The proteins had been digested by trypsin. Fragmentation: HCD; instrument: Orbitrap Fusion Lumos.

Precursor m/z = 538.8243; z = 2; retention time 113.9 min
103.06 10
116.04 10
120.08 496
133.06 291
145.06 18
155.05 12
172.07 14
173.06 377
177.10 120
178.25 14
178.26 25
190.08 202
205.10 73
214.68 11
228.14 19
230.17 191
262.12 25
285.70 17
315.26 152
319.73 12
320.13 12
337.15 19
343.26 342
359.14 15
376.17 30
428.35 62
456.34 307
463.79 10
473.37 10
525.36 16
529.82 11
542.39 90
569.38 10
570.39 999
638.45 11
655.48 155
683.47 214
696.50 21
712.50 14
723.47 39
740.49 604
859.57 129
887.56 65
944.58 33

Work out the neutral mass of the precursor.
Multiplying (m/z − 1.00728) by 2 gives a neutral mass of 1075.634 Da.

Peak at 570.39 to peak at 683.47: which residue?
The spacing comes out at 113.08. That corresponds to leucine or isoleucine (L/I), residue mass 113.08.

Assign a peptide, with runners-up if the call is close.
[TMT6plex]-LINIGFGN (99%)

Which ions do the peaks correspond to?
116.04 -> y1-NH3, 120.08 -> imm F, 133.06 -> y1, 172.07 -> y2-H2O, 173.06 -> y2-NH3, 177.10 -> internal-GF-CO, 190.08 -> y2, 205.10 -> internal-GF, 228.14 -> internal-IN, 230.17 -> cleaved tag, 262.12 -> internal-GFG, 315.26 -> a1, 320.13 -> y3-NH3, 337.15 -> y3, 343.26 -> b1, 376.17 -> y4-H2O, 428.35 -> a2, 456.34 -> b2, 529.82 -> p-H2O^2+, 542.39 -> a3, 570.39 -> b3, 655.48 -> a4, 683.47 -> b4, 712.50 -> a5, 723.47 -> b5-NH3, 740.49 -> b5, 859.57 -> a6, 887.56 -> b6, 944.58 -> b7

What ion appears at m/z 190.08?
The signal at m/z 190.08 corresponds to y2, namely the last 2 residues (GN), charge 1+.

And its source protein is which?
Putative regulatory protein Dhaf_3895 (Dhaf_3895, B8FSC3), residues 5 to 12.

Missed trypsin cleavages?
None.

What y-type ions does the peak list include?
y1, y2 and y3.